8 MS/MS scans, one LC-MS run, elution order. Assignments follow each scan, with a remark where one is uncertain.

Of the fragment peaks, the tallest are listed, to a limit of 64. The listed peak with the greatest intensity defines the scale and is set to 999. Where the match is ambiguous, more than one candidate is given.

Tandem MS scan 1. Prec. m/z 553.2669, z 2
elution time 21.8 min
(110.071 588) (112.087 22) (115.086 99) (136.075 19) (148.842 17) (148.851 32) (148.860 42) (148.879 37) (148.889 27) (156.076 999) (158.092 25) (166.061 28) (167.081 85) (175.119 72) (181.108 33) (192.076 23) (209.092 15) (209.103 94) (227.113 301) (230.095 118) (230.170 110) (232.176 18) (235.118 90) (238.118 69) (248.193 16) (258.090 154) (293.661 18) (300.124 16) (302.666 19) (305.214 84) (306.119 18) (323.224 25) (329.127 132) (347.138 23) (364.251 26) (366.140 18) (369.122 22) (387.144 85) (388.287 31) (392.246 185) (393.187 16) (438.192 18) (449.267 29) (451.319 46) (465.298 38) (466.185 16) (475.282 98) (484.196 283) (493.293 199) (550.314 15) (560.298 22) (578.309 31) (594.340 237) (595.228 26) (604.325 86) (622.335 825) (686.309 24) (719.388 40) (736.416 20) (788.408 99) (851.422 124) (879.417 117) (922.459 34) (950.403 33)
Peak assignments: {"y1 +H": 156.076, "y2 +A": 227.113, "y3 +C[Carbamidomethyl]": 387.144, "y4 +P": 484.196, "b1 +[TMTpro]-S": 392.246, "b2 +T": 493.293, "b3 +E": 622.335, "b4 +P": 719.388, "b5 +C[Carbamidomethyl]": 879.417, "y2-H2O": 209.103, "y4-H2O": 466.185, "y5-H2O": 595.228, "b2-H2O": 475.282, "b3-H2O": 604.325, "a1": 364.251, "a2": 465.298, "a3": 594.340, "a5": 851.422, "internal PC[Carbamidomethyl]-CO": 230.095, "internal PC[Carbamidomethyl]": 258.090, "internal PC[Carbamidomethyl]A": 329.127, "H immonium": 110.071, "cleaved tag": 305.214}
ID: [TMTpro]-STEPC[Carbamidomethyl]AH
Confidence: high

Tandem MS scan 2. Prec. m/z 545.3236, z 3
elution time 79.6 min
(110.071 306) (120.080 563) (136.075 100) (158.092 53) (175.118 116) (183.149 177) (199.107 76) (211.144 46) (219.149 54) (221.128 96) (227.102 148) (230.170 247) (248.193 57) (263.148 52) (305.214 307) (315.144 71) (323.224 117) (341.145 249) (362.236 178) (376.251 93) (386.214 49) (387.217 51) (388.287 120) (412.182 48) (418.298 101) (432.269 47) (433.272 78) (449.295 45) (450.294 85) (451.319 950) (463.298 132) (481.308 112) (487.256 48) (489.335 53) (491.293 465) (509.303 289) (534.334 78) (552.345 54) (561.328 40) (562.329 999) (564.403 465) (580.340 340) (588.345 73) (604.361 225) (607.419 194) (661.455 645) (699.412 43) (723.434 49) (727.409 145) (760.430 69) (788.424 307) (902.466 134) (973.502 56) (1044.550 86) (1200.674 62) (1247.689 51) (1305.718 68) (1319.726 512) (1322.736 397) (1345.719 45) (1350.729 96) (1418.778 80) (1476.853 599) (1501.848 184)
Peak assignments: {"y1 +K[TMTpro]": 451.319, "y2 +L": 564.403, "y3 +P": 661.455, "b1 +[TMTpro]-W": 491.293, "b2 +A": 562.329, "b4 +PE": 788.424, "b5 +N": 902.466, "b6 +A": 973.502, "a1": 463.298, "a2": 534.334, "a4": 760.430, "internal PEN": 341.145, "internal APEN": 412.182, "cleaved tag": 305.214}
ID: [TMTpro]-WAPENAPLK[TMTpro]
Confidence: high

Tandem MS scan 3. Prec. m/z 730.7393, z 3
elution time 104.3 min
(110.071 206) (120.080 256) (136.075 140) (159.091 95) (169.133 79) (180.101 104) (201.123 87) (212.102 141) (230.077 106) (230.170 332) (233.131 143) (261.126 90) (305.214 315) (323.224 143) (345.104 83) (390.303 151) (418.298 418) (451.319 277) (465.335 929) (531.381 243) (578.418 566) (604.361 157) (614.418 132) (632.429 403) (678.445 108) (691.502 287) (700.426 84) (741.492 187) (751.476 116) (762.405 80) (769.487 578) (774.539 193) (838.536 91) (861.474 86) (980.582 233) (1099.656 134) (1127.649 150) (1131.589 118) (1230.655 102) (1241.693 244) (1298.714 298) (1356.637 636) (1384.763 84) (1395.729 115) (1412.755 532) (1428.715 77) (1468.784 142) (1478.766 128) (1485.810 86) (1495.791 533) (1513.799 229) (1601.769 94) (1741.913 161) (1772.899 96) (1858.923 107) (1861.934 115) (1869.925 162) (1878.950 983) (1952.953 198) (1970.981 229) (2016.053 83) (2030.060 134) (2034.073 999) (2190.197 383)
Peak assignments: {"y1 +K[TMTpro]": 451.319, "y4 +GIG": 678.445, "y9": 1131.589, "y10 +V": 1230.655, "y15": 1772.899, "b1 +[TMTpro]-L": 418.298, "b3 +GE": 604.361, "b5 +WA": 861.474, "a1": 390.303, "precursor": 2190.197, "W immonium": 159.091, "cleaved tag": 305.214}
ID: [TMTpro]-LGEWAVVTGGTDGIGK[TMTpro], carrying a sodium ion in place of a proton (+21.982 Da) at an undetermined site
Confidence: low

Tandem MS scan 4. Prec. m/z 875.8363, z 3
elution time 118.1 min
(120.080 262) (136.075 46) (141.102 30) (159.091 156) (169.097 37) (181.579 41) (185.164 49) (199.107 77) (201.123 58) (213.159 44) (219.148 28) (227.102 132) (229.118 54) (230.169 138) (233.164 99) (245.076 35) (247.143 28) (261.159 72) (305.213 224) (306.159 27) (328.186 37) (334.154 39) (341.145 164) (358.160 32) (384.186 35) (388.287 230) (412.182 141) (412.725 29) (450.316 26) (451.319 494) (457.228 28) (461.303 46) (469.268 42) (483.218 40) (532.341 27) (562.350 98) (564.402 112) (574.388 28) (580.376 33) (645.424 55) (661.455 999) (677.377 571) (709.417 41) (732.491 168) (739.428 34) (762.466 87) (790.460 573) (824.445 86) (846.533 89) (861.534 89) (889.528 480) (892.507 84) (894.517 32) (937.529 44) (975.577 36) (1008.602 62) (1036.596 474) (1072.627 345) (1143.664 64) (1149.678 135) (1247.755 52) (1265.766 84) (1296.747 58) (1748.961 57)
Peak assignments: {"y1 +K[TMTpro]": 451.319, "y2 +L": 564.402, "y3 +P": 661.455, "y4 +A": 732.491, "y5 +N": 846.533, "y6 +E": 975.577, "y7 +P": 1072.627, "y8 +A": 1143.664, "b2 +K[TMTpro]E": 562.350, "b3 +D": 677.377, "b4 +L": 790.460, "b5 +V": 889.528, "b6 +F": 1036.596, "b7 +I": 1149.678, "b8 +F": 1296.747, "a4": 762.466, "a5": 861.534, "a6": 1008.602, "internal AP-CO": 141.102, "internal AP": 169.097, "internal LV-CO": 185.164, "internal PE-CO": 199.107, "internal DL-CO": 201.123, "internal LV": 213.159, "internal VF-CO": 219.148, "internal PE": 227.102, "internal DL": 229.118, "internal FI-CO": 233.164, "internal ED": 245.076, "internal VF": 247.143, "internal FI": 261.159, "internal FW-CO": 306.159, "internal DLV": 328.186, "internal FW": 334.154, "internal PEN": 341.145, "internal EDL": 358.160, "internal APEN": 412.182, "internal EDLV": 457.228, "F immonium": 120.080, "W immonium": 159.091, "cleaved tag": 305.213}
ID: K[TMTpro]EDLVFIFWAPENAPLK[TMTpro]
Confidence: high

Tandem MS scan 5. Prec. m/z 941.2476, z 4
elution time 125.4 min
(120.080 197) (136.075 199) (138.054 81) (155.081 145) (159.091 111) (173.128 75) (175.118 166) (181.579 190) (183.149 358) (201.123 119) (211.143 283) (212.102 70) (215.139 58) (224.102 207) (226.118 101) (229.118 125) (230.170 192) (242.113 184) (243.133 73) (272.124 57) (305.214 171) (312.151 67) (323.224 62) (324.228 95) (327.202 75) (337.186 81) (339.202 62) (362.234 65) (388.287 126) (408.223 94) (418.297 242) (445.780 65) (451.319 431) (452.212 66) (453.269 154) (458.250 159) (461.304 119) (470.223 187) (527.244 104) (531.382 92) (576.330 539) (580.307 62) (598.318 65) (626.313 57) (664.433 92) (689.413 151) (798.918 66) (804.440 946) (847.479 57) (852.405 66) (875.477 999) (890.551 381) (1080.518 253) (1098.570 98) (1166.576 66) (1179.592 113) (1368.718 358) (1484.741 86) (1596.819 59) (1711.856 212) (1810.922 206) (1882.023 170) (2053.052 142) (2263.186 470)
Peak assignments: {"y1 +R": 175.118, "y3 +PW": 458.250, "y4 +K[TMTpro]": 890.551, "y4++": 445.780, "y8": 1368.718, "y10 +LD": 1596.819, "y10++": 798.918, "y11 +D": 1711.856, "y12 +V": 1810.922, "y14 +LE": 2053.052, "y16 +PL": 2263.186, "b1 +[TMTpro]-G": 362.234, "b2 +V": 461.304, "b3 +D": 576.330, "b4 +L": 689.413, "b5 +D": 804.440, "b6 +A": 875.477, "b9-H2O": 1098.570, "a6": 847.479, "internal PG": 155.081, "internal SI-CO": 173.128, "internal PL-CO": 183.149, "internal SI": 201.123, "internal PL": 211.143, "internal LE-CO": 215.139, "internal PGS-H2O": 224.102, "internal APG": 226.118, "internal DL": 229.118, "internal PGS": 242.113, "internal LE": 243.133, "internal PLL": 324.228, "internal PLLE": 453.269, "F immonium": 120.080, "W immonium": 159.091, "cleaved tag": 305.214}
ID: [TMTpro]-GVDLDAPGSINGVPLLEVDLDSFEDK[TMTpro]PWR
Confidence: fairly high

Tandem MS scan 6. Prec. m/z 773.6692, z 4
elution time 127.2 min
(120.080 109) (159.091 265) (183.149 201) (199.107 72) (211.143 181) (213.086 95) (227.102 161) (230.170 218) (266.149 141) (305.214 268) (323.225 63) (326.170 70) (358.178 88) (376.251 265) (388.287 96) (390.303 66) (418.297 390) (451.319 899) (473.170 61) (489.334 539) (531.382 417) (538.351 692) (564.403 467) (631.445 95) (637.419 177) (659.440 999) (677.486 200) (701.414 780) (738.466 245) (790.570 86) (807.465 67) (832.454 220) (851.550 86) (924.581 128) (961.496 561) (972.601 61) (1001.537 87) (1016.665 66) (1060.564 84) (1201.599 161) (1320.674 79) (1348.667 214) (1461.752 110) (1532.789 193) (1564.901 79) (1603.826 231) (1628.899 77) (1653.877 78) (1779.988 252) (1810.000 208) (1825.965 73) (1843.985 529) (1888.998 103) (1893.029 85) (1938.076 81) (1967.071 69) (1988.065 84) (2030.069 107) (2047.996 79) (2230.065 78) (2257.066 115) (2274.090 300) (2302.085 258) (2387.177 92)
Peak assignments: {"y1 +K[TMTpro]": 451.319, "y2 +L": 564.403, "y3 +L": 677.486, "y4 +L": 790.570, "b1 +[TMTpro]-A": 376.251, "b2 +L": 489.334, "b4 +PD": 701.414, "b5 +M": 832.454, "b6 +E": 961.496, "b7 +V": 1060.564, "b19": 2302.085, "a19": 2274.090, "internal LPD": 326.170, "internal PDME": 473.170, "F immonium": 120.080, "cleaved tag": 305.214}
ID: [TMTpro]-ALPDMEVVGLNFSSATTPELLLK[TMTpro] with a calcium ion in place of two protons (+37.947 Da) (unlocalised)
Confidence: low

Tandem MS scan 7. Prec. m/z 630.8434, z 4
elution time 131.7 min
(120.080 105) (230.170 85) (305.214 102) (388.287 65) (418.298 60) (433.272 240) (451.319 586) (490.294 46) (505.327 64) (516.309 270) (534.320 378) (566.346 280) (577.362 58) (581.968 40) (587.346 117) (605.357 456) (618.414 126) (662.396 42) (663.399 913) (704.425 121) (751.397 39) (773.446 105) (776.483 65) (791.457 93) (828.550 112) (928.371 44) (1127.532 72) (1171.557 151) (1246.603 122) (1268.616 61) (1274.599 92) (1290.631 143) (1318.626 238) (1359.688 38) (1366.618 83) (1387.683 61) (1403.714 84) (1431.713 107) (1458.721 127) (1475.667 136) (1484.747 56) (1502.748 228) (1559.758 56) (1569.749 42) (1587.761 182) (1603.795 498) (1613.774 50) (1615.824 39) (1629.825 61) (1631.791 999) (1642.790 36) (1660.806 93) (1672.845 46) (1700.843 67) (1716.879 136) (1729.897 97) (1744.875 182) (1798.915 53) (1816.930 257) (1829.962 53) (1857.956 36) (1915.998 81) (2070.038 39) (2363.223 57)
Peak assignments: {"y1 +K[TMTpro]": 451.319, "y2 +D": 566.346, "y3 +P": 663.399, "y4 +L": 776.483, "y12": 1729.897, "y13 +S": 1816.930, "y14 +V": 1915.998, "b1 +[TMTpro]-Q": 433.272, "b2 +T": 534.320, "b3 +A": 605.357, "b4 +V": 704.425, "b5 +S": 791.457, "b8 +VE[Cation:Ca]N": 1171.557, "b9 +F": 1318.626, "b10 +I": 1431.713, "b11 +A": 1502.748, "b12 +E": 1631.791, "b13 +L": 1744.875, "b14 +L": 1857.956, "b16 +PD": 2070.038, "y13-H2O": 1798.915, "b2-H2O": 516.309, "b3-H2O": 587.346, "b5-H2O": 773.446, "b11-H2O": 1484.747, "b12-H2O": 1613.774, "a3": 577.362, "a9": 1290.631, "a10": 1403.714, "a12": 1603.795, "a13": 1716.879, "a14": 1829.962, "F immonium": 120.080, "cleaved tag": 305.214}
ID: [TMTpro]-QTAVSVENFIAELLPDK[TMTpro] plus a calcium ion in place of two protons (+37.947 Da), site not determined
Confidence: fairly high

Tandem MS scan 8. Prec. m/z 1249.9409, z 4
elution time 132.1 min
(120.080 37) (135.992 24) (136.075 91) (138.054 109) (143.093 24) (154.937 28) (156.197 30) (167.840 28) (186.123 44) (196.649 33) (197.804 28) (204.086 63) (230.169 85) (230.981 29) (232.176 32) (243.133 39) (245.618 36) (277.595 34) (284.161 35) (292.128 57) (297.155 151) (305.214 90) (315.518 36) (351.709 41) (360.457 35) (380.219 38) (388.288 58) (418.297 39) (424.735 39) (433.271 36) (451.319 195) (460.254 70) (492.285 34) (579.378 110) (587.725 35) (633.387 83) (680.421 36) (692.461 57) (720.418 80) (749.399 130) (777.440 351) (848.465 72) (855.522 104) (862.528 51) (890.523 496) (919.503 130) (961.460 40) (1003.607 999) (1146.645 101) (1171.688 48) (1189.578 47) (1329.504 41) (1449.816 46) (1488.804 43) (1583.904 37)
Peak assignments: {"y1 +K[TMTpro]": 451.319, "y2 +Q": 579.378, "y3 +L": 692.461, "y4 +Y": 855.522, "y6 +YQ": 1146.645, "b2 +[TMTpro]-GA": 433.271, "b4 +SL": 633.387, "b5 +S": 720.418, "b6 +G": 777.440, "b7 +L": 890.523, "b8 +L": 1003.607, "b10 +PA": 1171.688, "b14-NH3": 1583.904, "a7": 862.528, "internal LE": 243.133, "internal YQ": 292.128, "internal PAQ": 297.155, "Y immonium": 136.075, "cleaved tag": 305.214}
ID: [TMTpro]-GASLSGLLPAQTSLEYALLDAVTQQEK[TMTpro]DELVYQYLQK[TMTpro] at M+1
Confidence: fairly high

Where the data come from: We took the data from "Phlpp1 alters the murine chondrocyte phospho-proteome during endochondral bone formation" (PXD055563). Origin (species): Mus musculus. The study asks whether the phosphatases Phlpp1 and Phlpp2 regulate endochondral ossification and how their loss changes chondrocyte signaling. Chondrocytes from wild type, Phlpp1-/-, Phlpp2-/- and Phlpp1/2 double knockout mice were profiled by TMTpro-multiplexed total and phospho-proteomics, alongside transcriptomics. Sample conditions: material: chondrocytes; extract: total protein (unenriched); fraction: 11. The digest was prepared with trypsin. The mass spectrometer used for acquisition was Orbitrap Fusion Lumos.